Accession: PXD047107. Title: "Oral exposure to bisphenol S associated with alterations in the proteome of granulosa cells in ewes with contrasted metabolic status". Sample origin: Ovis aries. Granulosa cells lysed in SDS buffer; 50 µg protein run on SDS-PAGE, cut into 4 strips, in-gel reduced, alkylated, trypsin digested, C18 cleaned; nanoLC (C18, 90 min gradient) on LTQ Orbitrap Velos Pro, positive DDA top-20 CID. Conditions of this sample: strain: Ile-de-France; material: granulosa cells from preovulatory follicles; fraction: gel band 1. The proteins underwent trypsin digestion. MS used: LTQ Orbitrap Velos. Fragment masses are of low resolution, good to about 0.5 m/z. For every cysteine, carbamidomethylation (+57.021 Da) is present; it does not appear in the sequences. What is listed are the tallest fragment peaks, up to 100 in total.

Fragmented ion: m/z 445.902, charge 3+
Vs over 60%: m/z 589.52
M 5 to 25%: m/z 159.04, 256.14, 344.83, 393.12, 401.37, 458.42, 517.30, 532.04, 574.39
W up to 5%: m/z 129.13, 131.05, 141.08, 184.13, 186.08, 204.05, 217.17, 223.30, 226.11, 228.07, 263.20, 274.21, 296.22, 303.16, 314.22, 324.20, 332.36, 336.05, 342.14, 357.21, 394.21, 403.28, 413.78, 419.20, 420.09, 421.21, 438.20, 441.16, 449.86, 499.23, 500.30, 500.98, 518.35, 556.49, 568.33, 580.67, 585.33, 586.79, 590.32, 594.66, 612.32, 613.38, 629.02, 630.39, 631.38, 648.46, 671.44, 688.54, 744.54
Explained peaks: 204.05 y2, 332.36 y3, 574.39 y5, 688.54 y6, 344.83 y6^2+, 401.37 y7^2+, 458.42 y8^2+, 532.04 y9^2+, 589.52 y10^2+, 159.04 b2, 274.21 b3, 129.13 y1-H2O, 556.49 y5-H2O, 671.44 y6-NH3, 141.08 b2-H2O, 256.14 b3-H2O, 517.30 b5-H2O, 630.39 b6-H2O, 131.05 a2, 518.35 b5-H2O M+1, 631.38 b6-H2O M+1
Sequence: GTDFNLNELKGK
Match probability: 0.99
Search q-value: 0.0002
Precursor neutral mass: 1334.684 Da